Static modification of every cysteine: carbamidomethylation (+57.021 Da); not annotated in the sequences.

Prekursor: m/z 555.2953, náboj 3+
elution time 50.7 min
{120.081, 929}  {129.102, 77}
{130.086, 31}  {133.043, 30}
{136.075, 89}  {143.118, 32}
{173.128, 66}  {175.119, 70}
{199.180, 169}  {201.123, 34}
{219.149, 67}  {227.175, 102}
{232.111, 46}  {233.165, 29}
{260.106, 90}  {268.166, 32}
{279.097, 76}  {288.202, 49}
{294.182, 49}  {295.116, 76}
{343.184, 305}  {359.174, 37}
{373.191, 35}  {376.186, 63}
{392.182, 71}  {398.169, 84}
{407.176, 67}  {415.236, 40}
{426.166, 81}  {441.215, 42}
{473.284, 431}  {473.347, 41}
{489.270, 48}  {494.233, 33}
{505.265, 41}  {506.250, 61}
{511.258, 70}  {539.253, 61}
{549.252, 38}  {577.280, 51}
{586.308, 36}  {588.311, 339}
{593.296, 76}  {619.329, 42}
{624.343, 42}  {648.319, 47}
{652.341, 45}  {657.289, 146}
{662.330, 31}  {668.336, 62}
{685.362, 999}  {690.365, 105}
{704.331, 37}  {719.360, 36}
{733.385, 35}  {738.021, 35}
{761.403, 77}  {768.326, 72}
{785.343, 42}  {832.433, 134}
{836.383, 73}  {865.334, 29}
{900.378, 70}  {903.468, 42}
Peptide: FVCVIAAAFPDGQIR [99%]
PTMs: only the fixed ones
Elemental formula: C76H118N20O20S
Bond coverage: 11 of 14
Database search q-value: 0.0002
Measured neutral mass: 1662.864 Da
Order taken from the database: F1-C3, G12-Q13
Explained peaks:
175.12  y(1)
288.20  y(2)
473.28  y(4)
588.31  y(5)
685.36  y(6)
343.18  y(6) 2+
903.47  y(8)
407.18  b(3)
506.25  b(4)
619.33  b(5)
690.37  b(6)
761.40  b(7)
832.43  b(8)
668.34  y(6)-NH3
219.15  a(2)
232.11  VC-CO internal
260.11  VC internal
359.17  VCV internal
373.19  CVI internal
398.17  PDGQ internal
120.08  Imm-F
133.04  Imm-C(cam)
Probable second peptide in the scan: ILYDFLDQSEM[Oxidation]FK (3+, m/z 555.60): b(2) 227.18, y(2) 294.18, y(3) 441.22, b(4) 505.27, y(5) 657.29, y(7) 900.38

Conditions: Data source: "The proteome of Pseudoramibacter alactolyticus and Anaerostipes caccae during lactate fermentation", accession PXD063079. The study's record names Anaerostipes caccae and Pseudoramibacter alactolyticus. Proteolytic enzyme: trypsin. Run on Q Exactive, fragmented with HCD.